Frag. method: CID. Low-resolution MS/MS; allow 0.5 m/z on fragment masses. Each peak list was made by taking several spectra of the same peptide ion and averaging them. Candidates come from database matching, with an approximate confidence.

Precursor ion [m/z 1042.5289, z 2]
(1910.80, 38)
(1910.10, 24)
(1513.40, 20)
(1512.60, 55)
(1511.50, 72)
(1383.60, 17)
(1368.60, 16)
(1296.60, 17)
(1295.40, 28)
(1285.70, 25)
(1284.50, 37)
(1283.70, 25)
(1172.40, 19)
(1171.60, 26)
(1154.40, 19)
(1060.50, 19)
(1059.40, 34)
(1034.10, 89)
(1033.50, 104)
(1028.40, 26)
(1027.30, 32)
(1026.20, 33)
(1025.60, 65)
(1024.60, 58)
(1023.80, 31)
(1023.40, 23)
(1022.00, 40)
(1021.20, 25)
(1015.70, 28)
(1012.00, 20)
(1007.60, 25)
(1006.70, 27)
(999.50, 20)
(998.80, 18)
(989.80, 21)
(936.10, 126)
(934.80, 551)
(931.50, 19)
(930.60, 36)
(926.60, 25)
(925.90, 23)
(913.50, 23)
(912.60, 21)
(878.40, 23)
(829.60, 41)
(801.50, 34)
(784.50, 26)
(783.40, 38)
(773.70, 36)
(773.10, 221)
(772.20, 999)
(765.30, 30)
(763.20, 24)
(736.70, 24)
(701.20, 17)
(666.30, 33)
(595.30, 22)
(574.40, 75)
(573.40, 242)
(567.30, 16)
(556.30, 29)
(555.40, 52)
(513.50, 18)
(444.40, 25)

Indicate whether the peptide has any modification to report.
None to report.

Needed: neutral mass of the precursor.
2083.043 Da. Working: subtract the proton mass 1.00728 from the m/z, then multiply by 2.

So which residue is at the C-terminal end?
Arginine, written R.

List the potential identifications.
1. SEPLDAAVIEEELDELRR, 0.99

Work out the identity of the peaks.
772.20 y13++
934.80 y16++
573.40 y4
1033.50 precursor-H2O++
574.40 y4 isotope
1025.60 b10
555.40 y4-H2O
829.60 y14++
783.40 b8
930.60 y7
801.50 y6
666.30 b7-H2O
765.30 b8-H2O
1171.60 y9-NH3
444.40 y3
1910.10 b17
913.50 y7-NH3
878.40 b9-H2O
595.30 b6-H2O
912.60 y7-H2O
931.50 y7 isotope
1172.40 y9-NH3 isotope

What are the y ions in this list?
y3, y4, y6, y7, y13, y14 and y16.

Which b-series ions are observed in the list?
b8, b10 and b17.

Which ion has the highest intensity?
The ion y13++ accounts for m/z 772.20: the last 13 residues (AAVIEEELDELRR), charge 2+.